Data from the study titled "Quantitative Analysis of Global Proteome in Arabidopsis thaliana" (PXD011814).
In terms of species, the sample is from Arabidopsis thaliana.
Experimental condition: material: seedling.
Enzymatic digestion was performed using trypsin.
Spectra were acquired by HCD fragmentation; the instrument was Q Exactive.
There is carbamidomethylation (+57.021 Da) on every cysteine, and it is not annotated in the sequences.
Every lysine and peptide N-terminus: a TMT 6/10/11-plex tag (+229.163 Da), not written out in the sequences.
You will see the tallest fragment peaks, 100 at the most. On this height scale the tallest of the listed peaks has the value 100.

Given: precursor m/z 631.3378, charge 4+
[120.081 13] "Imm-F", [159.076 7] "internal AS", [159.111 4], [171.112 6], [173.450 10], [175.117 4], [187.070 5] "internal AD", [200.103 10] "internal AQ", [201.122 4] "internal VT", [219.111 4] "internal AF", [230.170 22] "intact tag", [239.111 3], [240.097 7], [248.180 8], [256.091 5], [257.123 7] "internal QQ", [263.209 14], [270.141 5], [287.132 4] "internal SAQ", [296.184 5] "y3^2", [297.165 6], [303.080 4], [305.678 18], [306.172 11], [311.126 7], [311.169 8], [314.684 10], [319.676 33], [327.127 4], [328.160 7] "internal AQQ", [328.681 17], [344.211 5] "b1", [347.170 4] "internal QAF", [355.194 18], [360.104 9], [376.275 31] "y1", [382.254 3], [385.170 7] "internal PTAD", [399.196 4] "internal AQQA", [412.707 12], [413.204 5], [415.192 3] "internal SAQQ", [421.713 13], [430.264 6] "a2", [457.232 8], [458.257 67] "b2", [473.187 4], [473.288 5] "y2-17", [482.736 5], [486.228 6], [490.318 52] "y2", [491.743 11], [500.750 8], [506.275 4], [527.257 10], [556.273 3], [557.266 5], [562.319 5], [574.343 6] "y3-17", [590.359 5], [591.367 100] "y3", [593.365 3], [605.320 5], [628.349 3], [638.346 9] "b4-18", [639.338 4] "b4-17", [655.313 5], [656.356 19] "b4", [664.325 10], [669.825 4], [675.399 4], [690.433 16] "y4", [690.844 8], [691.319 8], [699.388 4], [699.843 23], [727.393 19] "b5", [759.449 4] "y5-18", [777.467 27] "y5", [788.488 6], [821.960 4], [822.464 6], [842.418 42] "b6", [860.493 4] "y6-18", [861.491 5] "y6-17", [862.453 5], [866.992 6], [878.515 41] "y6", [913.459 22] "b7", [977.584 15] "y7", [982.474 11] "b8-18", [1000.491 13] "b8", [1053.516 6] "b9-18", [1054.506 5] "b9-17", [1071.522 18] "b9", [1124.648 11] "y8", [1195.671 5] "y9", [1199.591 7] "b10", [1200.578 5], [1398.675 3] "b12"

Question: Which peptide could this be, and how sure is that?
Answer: NNPTADASAQQAFVTSVTNK
Confidence in the match: confident
Could also be: none found